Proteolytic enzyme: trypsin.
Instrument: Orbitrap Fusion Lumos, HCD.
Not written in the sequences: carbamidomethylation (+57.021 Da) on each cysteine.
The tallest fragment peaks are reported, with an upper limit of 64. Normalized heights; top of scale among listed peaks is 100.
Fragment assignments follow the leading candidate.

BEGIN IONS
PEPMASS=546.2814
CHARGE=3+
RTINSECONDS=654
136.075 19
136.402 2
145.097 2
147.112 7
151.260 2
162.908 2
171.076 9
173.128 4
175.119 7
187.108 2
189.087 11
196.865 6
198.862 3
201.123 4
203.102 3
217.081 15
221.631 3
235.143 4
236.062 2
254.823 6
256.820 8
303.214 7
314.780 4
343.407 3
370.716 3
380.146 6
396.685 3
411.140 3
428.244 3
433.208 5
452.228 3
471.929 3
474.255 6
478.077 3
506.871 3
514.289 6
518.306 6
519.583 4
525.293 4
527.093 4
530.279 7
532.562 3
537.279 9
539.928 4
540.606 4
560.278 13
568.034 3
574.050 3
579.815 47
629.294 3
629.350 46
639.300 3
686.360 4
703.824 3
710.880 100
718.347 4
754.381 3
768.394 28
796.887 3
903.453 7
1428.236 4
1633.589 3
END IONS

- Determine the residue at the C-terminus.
  That is arginine (R).

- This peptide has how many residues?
  Its length is 14 residues.

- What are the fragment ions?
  [(136.08, "imm(Y)"), (175.12, "y1"), (189.09, "a2"), (217.08, "b2"), (303.21, "y2"), (380.15, "b3"), (452.23, "y8++"), (474.26, "y12+++"), (518.31, "int YVVR"), (530.28, "y9++"), (540.61, "prec-NH3+++"), (579.82, "y10++"), (629.35, "y11++"), (710.88, "y12++"), (768.39, "y13++"), (903.45, "y8")]

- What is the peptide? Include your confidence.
  TDYVVRPSTGEEKR
Assignment confidence: 99%